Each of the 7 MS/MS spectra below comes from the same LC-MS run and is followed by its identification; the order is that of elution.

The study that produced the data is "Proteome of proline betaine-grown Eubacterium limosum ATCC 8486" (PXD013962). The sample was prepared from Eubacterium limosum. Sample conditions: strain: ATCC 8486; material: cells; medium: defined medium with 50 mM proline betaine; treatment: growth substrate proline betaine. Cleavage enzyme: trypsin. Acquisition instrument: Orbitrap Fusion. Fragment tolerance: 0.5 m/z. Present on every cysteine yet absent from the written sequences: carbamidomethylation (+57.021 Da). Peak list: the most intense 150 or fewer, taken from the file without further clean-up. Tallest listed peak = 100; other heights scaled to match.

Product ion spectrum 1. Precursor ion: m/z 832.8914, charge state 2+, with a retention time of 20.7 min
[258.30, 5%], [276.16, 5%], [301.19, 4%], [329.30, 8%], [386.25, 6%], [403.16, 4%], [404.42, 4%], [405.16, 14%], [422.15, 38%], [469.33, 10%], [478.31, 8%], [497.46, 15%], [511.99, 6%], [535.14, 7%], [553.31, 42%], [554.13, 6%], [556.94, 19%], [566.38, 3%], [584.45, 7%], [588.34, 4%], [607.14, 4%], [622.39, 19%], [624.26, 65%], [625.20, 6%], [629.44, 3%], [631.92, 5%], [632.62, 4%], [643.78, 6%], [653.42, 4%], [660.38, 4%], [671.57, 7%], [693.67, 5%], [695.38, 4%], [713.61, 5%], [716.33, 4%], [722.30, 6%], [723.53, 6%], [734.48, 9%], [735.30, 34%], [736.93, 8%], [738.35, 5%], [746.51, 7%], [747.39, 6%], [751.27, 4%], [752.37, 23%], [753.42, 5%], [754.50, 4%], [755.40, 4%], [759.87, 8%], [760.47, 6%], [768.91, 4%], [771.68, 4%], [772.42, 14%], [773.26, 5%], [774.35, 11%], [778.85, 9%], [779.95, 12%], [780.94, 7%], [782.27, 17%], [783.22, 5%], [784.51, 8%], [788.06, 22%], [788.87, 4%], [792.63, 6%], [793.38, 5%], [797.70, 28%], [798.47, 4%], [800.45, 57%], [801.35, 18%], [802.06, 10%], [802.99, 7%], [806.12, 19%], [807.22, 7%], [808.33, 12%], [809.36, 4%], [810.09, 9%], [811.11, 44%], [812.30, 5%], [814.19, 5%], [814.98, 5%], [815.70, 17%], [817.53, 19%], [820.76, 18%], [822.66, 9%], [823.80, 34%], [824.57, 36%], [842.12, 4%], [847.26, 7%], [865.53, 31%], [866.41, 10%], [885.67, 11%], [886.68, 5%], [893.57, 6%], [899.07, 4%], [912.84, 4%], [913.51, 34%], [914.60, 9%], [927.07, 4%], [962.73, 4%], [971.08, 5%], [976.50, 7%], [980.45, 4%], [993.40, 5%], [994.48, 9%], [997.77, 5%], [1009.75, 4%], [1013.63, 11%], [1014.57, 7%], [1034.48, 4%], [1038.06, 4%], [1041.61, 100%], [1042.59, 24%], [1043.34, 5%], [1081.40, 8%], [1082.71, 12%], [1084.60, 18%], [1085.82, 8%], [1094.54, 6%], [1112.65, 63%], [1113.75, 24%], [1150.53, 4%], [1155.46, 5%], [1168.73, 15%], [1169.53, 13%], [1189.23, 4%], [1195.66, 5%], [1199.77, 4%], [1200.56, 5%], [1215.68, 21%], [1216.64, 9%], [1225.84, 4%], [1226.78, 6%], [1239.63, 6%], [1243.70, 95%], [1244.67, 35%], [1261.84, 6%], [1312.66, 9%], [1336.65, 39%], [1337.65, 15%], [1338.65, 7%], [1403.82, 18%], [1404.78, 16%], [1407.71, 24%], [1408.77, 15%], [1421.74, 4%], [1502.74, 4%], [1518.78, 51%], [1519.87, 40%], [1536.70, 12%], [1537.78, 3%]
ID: TRAPASSEIQAMCDK 99%
Matched intensity: 59%
Cleavages seen: 13 of 14
Labelled peaks: y3 422.15 | y4 553.31 | y5 624.26 | y6 752.37 | y7 865.53 | y8 994.48 | y11 1239.63 | y12 1336.65 | y13 1407.71 | b2 258.30 | b3 329.30 | b5 497.46 | b6 584.45 | b7 671.57 | b8 800.45 | b9 913.51 | b10 1041.61 | b11 1112.65 | b11 2+ 556.94 | b12 1243.70 | b12 2+ 622.39 | b13 1403.82 | b14 1518.78 | b14 2+ 759.87 | y3-NH3 405.16 | y8-H2O 976.50 | y10-H2O 1150.53 | b6-H2O 566.38 | b7-H2O 653.42 | b11-H2O 1094.54 | a3 301.19 | a5 469.33 | a10 1013.63 | a11 1084.60 | a12 1215.68 | p-H2O 2+ 823.80 | y4 isotope 554.13 | y5 isotope 625.20 | y6 isotope 753.42 | b8 isotope 801.35 | y7 isotope 866.41 | b9 isotope 914.60 | b10 isotope 1042.59 | b11 isotope 1113.75 | b12 isotope 1244.67 | y12 isotope 1337.65 | b13 isotope 1404.78 | y13 isotope 1408.77 | b14 isotope 1519.87

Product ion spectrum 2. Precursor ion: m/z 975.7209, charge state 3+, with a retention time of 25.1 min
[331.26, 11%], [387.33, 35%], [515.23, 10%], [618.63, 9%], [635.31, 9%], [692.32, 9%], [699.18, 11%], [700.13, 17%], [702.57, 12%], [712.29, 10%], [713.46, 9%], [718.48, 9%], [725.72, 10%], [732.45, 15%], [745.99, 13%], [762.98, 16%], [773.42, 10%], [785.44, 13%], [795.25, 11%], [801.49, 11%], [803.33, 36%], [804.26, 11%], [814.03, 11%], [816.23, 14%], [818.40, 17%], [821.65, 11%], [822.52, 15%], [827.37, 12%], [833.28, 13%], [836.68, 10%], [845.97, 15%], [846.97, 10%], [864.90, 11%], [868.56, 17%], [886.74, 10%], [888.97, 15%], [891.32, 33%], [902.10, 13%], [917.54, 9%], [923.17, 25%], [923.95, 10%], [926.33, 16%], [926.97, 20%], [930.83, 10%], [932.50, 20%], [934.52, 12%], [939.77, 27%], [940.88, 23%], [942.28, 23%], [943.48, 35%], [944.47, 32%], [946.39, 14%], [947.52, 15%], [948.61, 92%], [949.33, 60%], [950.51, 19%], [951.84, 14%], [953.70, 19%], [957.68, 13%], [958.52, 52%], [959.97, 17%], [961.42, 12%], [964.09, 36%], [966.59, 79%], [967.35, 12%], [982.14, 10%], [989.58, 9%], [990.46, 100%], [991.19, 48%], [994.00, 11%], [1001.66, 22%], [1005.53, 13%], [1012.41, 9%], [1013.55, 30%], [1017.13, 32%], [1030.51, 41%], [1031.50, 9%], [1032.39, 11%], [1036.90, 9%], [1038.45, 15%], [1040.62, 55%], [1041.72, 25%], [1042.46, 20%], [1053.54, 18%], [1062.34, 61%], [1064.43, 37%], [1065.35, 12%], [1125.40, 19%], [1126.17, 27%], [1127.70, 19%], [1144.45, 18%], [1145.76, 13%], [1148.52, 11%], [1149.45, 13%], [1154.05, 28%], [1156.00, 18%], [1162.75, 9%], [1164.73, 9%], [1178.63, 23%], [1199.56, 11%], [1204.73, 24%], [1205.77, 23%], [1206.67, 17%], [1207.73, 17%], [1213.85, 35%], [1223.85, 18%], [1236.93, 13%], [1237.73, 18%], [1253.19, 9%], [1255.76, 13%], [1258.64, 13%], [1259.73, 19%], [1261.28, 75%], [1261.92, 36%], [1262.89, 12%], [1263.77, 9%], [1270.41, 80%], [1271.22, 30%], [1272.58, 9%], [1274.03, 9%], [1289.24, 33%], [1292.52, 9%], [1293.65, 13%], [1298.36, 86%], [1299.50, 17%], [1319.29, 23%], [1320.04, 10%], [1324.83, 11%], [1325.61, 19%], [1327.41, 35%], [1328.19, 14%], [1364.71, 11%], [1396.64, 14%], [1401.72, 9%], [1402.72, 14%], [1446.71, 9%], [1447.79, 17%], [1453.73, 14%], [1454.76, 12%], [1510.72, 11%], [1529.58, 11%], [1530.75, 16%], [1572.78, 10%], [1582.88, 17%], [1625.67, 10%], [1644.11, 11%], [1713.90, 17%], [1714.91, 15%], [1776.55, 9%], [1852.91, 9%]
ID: GLCPSCGANLNQEQCSCGDDSDIDPR 99%
Matched intensity: 29%
Cleavages seen: 19 of 25
Labelled peaks: y3 387.33 | y6 702.57 | y8 932.50 | y9 989.58 | y10 1149.45 | y12 1396.64 | y13 2+ 762.98 | y14 2+ 827.37 | y15 2+ 891.32 | y16 2+ 948.61 | y18 2+ 1062.34 | y20 2+ 1126.17 | y23 2+ 1298.36 | b3 331.26 | b5 515.23 | b7 732.45 | b8 803.33 | b9 917.54 | b10 1030.51 | b11 1144.45 | b12 1272.58 | b13 1401.72 | b14 1529.58 | b16 2+ 888.97 | b21 2+ 1156.00 | b22 2+ 1213.85 | b23 2+ 1270.41 | b24 2+ 1327.41 | b23-H2O 2+ 1261.28 | b8 isotope 804.26 | b10 isotope 1031.50

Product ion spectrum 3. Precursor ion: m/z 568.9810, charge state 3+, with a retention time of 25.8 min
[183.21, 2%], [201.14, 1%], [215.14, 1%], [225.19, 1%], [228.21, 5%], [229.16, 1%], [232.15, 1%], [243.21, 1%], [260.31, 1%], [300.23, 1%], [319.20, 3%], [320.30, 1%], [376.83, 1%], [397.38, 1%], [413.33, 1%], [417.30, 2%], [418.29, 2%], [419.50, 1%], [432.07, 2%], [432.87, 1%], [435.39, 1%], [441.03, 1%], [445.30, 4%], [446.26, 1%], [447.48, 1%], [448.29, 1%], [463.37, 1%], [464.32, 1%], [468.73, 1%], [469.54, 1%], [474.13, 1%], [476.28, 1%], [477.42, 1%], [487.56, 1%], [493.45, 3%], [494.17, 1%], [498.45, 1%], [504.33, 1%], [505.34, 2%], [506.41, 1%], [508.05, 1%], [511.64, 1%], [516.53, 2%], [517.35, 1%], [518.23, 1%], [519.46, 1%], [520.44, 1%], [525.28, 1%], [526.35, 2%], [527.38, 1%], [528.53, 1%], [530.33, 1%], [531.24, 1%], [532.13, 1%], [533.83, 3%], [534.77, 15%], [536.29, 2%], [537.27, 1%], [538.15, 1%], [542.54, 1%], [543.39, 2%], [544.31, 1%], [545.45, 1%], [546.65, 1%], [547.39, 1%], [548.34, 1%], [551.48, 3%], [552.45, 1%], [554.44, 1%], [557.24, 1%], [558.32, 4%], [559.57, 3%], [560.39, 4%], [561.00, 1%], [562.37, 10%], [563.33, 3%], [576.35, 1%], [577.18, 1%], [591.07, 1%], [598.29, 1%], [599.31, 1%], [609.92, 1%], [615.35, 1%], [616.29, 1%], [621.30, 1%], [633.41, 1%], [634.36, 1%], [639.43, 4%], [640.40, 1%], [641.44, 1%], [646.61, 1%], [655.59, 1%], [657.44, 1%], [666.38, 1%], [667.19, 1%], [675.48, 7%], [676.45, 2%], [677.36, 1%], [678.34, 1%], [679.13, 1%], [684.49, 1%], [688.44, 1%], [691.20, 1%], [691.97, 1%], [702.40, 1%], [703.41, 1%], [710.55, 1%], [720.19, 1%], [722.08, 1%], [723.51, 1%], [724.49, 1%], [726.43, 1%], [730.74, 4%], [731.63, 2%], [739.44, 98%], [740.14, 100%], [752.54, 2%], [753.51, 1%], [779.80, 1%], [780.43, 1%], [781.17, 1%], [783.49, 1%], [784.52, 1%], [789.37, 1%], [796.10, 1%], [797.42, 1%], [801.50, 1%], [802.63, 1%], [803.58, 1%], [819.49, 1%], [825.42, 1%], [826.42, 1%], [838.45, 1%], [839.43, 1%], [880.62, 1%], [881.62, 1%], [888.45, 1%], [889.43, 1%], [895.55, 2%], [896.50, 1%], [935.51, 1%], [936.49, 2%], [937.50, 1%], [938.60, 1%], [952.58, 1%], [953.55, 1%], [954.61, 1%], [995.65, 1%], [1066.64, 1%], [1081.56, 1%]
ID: VKPAENADQILEHLK 99%
Matched intensity: 30%
Cleavages seen: 3 of 14
Labelled peaks: y6 752.54 | y13 2+ 739.44 | y13 3+ 493.45 | y14 3+ 536.29 | b2 228.21 | y6 isotope 753.51

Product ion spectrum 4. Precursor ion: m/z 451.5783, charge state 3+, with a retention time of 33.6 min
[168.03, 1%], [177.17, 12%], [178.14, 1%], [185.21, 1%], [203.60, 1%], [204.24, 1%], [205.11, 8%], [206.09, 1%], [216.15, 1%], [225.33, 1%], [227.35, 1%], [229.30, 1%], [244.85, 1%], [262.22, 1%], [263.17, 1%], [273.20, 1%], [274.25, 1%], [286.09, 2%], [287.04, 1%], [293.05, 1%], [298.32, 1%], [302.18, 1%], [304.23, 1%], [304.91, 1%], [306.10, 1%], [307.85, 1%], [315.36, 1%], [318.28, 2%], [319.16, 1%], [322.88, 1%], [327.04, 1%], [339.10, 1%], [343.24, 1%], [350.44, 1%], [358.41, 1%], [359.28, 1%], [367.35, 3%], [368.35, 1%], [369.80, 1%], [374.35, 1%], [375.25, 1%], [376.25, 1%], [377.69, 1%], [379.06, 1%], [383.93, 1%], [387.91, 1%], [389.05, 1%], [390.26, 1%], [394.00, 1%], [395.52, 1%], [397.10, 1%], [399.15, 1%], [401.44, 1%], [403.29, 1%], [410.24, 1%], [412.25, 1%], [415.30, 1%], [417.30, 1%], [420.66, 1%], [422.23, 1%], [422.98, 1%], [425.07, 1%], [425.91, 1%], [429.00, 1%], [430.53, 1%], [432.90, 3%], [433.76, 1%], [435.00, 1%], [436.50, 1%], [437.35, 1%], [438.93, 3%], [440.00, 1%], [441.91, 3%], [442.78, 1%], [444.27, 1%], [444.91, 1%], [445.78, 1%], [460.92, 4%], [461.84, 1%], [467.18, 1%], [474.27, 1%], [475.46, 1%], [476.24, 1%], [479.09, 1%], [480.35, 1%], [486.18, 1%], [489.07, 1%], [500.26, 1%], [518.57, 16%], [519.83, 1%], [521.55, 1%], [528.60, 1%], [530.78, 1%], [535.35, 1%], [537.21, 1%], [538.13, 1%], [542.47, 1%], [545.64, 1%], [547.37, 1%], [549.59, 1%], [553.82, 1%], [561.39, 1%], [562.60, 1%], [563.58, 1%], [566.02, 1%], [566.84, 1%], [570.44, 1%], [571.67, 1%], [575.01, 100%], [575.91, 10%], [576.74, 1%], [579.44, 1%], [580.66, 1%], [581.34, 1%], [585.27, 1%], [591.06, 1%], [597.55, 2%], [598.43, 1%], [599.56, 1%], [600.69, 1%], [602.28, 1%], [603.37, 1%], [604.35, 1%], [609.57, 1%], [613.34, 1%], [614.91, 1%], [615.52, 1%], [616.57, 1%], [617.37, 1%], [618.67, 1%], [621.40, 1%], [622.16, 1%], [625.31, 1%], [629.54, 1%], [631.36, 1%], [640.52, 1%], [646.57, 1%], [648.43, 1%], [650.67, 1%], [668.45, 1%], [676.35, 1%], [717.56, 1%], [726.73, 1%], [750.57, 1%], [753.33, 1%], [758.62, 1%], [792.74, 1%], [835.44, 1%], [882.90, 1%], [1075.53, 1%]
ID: GFLDGIFDVNKK 90%
Matched intensity: 68%
Cleavages seen: 3 of 11
Labelled peaks: y8 2+ 460.92 | y9 2+ 518.57 | y10 2+ 575.01 | b2 205.11 | a2 177.17

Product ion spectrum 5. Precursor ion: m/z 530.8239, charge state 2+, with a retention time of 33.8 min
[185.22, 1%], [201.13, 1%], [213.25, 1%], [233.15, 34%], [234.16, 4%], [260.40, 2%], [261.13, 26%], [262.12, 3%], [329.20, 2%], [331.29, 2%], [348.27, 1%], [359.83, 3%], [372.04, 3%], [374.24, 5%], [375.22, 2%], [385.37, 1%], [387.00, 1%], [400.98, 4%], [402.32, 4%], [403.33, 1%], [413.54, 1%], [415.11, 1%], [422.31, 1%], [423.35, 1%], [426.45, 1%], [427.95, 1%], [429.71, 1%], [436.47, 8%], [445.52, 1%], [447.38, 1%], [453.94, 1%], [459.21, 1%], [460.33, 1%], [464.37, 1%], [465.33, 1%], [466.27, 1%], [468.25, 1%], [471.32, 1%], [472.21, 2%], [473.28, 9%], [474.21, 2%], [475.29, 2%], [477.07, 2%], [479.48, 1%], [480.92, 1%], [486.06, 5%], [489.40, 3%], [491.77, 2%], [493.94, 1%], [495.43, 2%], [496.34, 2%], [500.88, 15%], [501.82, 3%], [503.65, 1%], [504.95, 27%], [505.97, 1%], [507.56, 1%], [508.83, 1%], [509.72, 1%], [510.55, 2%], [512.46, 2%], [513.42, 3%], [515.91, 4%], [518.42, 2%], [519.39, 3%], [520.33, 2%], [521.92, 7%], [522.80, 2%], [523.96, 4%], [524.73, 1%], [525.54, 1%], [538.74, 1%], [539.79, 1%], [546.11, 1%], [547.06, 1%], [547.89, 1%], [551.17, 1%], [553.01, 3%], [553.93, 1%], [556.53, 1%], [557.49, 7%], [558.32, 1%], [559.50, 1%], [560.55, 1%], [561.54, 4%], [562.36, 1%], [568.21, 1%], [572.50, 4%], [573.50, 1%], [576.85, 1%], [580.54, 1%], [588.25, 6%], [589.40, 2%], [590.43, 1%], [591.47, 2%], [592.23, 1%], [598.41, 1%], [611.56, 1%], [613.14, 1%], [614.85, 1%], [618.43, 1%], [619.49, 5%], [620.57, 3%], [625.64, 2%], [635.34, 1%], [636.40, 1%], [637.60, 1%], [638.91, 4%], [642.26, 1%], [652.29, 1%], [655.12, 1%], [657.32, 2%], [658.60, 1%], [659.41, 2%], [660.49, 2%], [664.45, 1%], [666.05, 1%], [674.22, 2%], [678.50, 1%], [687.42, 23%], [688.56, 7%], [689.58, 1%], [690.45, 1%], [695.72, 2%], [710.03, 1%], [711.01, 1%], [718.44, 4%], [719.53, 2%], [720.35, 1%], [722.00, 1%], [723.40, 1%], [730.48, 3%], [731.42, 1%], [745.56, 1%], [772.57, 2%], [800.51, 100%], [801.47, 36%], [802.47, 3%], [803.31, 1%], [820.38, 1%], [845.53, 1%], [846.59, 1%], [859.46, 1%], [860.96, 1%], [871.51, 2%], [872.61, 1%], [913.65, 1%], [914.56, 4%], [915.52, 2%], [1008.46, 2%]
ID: FIIDVAAALK 99%
Matched intensity: 47%
Cleavages seen: 7 of 9
Labelled peaks: y3 331.29 | y4 402.32 | y5 473.28 | y6 572.50 | y7 687.42 | y8 800.51 | b2 261.13 | b3 374.24 | b4 489.40 | b5 588.25 | b7 730.48 | b9 914.56 | a2 233.15 | p-H2O 2+ 521.92 | b3 isotope 375.22 | y4 isotope 403.33 | y5 isotope 474.21 | y6 isotope 573.50 | b5 isotope 589.40 | y7 isotope 688.56 | b7 isotope 731.42 | b9 isotope 915.52

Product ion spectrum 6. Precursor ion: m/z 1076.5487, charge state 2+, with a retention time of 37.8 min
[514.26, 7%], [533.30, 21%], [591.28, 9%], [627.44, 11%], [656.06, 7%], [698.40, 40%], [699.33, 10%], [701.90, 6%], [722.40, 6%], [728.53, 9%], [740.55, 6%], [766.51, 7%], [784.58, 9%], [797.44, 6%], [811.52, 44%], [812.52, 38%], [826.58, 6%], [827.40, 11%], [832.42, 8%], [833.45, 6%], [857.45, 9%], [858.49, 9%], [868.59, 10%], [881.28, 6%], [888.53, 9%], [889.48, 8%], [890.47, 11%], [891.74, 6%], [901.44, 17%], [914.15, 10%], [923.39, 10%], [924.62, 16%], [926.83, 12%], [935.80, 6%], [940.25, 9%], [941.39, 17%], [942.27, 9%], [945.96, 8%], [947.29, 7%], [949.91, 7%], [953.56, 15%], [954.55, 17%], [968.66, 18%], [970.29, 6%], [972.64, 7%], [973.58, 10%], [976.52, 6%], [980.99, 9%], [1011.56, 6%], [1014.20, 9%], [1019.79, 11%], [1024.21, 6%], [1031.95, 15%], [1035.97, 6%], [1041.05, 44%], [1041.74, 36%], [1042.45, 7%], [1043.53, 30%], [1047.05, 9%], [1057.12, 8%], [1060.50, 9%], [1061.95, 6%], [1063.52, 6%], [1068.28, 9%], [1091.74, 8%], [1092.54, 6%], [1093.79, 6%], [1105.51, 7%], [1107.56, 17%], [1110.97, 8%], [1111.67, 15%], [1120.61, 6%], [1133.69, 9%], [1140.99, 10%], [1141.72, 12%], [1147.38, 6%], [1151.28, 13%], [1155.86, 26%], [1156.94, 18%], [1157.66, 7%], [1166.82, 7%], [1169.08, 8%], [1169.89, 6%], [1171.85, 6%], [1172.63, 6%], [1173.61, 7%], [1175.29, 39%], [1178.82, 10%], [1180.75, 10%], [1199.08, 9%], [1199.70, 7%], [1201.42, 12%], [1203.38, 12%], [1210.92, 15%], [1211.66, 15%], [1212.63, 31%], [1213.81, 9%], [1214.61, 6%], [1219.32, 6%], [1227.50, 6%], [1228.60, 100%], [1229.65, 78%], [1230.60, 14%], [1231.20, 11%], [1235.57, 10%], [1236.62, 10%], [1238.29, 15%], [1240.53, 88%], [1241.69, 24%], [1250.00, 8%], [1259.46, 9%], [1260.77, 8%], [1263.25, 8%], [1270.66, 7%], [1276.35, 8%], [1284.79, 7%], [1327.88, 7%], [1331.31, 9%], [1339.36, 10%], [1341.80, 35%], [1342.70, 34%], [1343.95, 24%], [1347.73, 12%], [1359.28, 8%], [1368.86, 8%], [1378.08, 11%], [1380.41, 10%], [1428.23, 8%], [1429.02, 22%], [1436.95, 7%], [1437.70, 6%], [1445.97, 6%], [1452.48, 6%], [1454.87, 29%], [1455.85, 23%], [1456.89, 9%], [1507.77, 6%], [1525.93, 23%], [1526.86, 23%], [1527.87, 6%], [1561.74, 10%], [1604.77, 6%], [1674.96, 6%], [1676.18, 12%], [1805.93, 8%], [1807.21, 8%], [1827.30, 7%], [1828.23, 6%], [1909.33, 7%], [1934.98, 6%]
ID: AIEEAIALIGQADEHLMEAK 99%
Matched intensity: 32%
Cleavages seen: 13 of 19
Labelled peaks: y5 591.28 | y7 857.45 | y8 972.64 | y9 1043.53 | y11 1228.60 | y12 1341.80 | y13 1454.87 | y14 1525.93 | y19 2+ 1041.05 | b5 514.26 | b6 627.44 | b7 698.40 | b8 811.52 | b9 924.62 | b12 1180.75 | b15 1561.74 | b16 1674.96 | b17 1805.93 | b18 1934.98 | y13-NH3 1437.70 | y14-H2O 1507.77 | b11-H2O 1091.74 | b7 isotope 699.33 | b11-H2O isotope 1092.54 | y11 isotope 1229.65 | y12 isotope 1342.70 | y13 isotope 1455.85 | y14 isotope 1526.86

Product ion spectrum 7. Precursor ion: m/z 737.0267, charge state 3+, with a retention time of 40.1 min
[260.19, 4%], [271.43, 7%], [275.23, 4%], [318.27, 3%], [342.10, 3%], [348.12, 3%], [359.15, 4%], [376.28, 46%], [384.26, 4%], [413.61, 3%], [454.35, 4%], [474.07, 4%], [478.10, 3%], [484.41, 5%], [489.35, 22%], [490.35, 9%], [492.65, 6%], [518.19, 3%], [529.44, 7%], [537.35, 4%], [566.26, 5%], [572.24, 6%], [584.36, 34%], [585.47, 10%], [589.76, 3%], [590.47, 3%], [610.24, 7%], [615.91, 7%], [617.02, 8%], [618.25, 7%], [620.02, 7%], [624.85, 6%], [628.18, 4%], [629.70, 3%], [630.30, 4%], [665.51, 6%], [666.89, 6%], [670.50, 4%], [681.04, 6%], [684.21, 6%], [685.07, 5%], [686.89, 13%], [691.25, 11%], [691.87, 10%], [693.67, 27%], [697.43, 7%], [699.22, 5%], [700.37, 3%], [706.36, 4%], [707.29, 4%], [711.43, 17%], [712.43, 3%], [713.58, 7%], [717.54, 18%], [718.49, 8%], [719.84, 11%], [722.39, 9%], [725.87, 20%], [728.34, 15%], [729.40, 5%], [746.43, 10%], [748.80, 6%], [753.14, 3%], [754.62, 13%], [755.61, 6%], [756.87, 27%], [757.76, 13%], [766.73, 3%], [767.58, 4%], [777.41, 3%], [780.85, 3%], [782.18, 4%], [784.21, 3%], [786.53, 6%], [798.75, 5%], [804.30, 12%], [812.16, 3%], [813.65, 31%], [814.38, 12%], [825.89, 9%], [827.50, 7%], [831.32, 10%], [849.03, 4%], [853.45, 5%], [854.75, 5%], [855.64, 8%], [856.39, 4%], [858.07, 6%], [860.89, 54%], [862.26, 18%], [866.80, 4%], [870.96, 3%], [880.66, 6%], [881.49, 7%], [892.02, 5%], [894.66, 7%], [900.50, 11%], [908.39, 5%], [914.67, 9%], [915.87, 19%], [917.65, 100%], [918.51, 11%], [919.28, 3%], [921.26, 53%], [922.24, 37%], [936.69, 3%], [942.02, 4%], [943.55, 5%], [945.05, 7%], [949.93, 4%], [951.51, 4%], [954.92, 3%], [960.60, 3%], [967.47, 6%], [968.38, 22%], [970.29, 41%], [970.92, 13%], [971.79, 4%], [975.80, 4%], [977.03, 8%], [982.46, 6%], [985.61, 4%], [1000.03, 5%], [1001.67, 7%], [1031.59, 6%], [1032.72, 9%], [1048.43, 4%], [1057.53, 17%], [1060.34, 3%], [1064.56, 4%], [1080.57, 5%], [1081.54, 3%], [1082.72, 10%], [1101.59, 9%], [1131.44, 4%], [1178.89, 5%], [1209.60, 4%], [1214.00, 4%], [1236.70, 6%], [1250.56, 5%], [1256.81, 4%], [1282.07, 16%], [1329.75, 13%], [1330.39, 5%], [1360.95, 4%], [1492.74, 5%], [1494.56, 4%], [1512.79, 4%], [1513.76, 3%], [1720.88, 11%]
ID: NGVLEEATWEEAYDLITQK 98%
Matched intensity: 32%
Cleavages seen: 13 of 18
Labelled peaks: y2 275.23 | y3 376.28 | y4 489.35 | y6 717.54 | y7 880.66 | y8 951.51 | y9 1080.57 | y10 1209.60 | y14 2+ 849.03 | y16 2+ 970.29 | b4 384.26 | b8 814.38 | b12 1329.75 | b13 1492.74 | b14 2+ 804.30 | b15 1720.88 | b15 2+ 860.89 | b16 2+ 917.65 | b17 2+ 968.38 | y5-H2O 584.36 | y4 isotope 490.35 | y5-H2O isotope 585.47 | y6 isotope 718.49 | y9 isotope 1081.54